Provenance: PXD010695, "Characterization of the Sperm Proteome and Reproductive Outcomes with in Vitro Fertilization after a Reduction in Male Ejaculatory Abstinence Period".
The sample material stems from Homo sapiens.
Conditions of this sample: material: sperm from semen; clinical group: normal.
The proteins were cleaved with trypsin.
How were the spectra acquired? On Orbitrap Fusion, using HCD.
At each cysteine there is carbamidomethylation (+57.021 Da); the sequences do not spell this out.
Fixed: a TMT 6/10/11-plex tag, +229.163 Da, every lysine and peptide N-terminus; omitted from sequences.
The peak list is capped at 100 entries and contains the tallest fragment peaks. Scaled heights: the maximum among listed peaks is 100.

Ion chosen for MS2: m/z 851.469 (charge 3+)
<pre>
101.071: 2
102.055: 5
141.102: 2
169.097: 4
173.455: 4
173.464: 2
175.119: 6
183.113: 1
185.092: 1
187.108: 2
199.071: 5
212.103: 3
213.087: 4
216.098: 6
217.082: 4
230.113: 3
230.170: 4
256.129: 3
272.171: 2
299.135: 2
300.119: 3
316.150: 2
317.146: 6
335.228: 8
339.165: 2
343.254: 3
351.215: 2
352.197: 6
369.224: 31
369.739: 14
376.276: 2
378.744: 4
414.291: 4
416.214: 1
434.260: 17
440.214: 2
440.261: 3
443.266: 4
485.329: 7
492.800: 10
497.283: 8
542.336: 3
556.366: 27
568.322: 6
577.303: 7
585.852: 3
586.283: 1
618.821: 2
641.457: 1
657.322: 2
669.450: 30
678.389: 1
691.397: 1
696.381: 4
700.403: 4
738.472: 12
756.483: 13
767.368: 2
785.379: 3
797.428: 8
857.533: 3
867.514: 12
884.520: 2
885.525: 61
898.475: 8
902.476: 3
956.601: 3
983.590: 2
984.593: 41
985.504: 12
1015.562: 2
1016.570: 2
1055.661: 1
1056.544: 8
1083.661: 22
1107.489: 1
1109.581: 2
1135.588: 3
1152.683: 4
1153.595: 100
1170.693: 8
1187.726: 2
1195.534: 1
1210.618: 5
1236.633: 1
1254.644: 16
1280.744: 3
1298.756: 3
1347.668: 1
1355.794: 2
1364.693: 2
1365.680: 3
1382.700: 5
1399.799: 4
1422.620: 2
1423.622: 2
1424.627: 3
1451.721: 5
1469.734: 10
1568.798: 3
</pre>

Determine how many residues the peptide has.
It contains 24 residues.

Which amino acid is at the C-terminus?
The residue is arginine (R).

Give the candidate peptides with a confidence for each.
LAAAISEVVSQTPASTTQAGAPPR (confident, 99%)

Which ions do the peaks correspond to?
immonium Q (101.071), immonium E (102.055), PA-CO internal (141.102), PA internal (169.097), y1 (175.119), VS internal (187.108), SE-H2O internal (199.071), QT-H2O internal (212.103), SQ internal (216.098), SE internal (217.082), QT internal (230.113), tag ion (230.170), PAS internal (256.129), y2 (272.171), SQT-H2O internal (299.135), SEV internal (316.150), SQT internal (317.146), b1 (343.254), y3-H2O (351.215), y3-NH3 (352.197), y3 (369.224), b2 (414.291), VSQT internal (416.214), y4 (440.261), b3 (485.329), y5 (497.283), b4 (556.366), y6 (568.322), y12++ (577.303), PASTTQ internal (586.283), y13-H2O++ (618.821), a5 (641.457), b5 (669.450), y7 (696.381), b6-H2O (738.472), b6 (756.483), y8 (797.428), a7 (857.533), b7-H2O (867.514), b7 (885.525), y9 (898.475), a8 (956.601), b8 (984.593), y10 (985.504), a9 (1055.661), y11 (1056.544), b9 (1083.661), y12-H2O (1135.588), b10-H2O (1152.683), y12 (1153.595), b10 (1170.693), y13-H2O (1236.633), y13 (1254.644), b11-H2O (1280.744), b11 (1298.756), y14-H2O (1364.693), y14-NH3 (1365.680), y14 (1382.700), b12 (1399.799), y15-H2O (1451.721), y15 (1469.734), y16 (1568.798)

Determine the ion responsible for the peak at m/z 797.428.
What appears at m/z 797.428 is y8, namely the last 8 residues (TQAGAPPR), charge 1+.

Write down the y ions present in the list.
y1, y2, y3, y4, y5, y6, y7, y8, y9, y10, y11, y12, y13, y14, y15 and y16.

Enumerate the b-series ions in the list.
b1, b2, b3, b4, b5, b6, b7, b8, b9, b10, b11 and b12.